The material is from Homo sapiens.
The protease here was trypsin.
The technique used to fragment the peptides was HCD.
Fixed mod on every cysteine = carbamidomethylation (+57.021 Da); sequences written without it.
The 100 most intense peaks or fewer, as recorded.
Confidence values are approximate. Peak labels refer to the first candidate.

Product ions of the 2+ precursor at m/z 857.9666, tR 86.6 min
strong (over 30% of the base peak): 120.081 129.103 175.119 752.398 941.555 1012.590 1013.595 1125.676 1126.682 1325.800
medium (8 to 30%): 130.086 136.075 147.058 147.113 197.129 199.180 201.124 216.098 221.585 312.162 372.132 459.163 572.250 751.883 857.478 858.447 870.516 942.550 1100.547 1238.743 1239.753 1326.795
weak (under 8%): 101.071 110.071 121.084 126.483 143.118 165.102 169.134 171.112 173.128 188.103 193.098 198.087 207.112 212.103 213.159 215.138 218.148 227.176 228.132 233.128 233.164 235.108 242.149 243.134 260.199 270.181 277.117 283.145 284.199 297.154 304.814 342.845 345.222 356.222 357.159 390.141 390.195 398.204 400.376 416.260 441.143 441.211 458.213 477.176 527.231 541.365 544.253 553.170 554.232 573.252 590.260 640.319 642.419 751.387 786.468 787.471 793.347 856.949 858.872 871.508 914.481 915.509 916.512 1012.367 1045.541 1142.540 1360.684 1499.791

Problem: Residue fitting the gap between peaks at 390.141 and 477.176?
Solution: They sit 87.035 apart, and that matches serine (S) (residue mass 87.032).

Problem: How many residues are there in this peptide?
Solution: Its length is 16 residues.

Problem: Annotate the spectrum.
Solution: y10 = 1012.590, y9 = 941.555, y11 = 1125.676, y10 isotope = 1013.595, y1 = 175.119, y13 = 1325.800, y11 isotope = 1126.682, y8 = 870.516, y13 isotope = 1326.795, y12 = 1238.743, LL-CO internal = 199.180, b4-H2O = 459.163, y12 isotope = 1239.753, SL internal = 201.124, b3-H2O = 372.132, b5-H2O = 572.250, b3 = 390.141, y4 = 416.260, GL internal = 171.112, b4 = 477.176, y3 = 345.222, GL-CO internal = 143.118, LL internal = 227.176, b5 = 590.260, NL internal = 228.132, LAG internal = 242.149, y6 = 642.419, b5-H2O isotope = 573.252, SL-CO internal = 173.128

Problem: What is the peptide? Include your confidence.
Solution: [Carbamyl]-NTMSLLAANNLLAGLR
Confidence: 99%

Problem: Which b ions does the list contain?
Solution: b3, b4 and b5.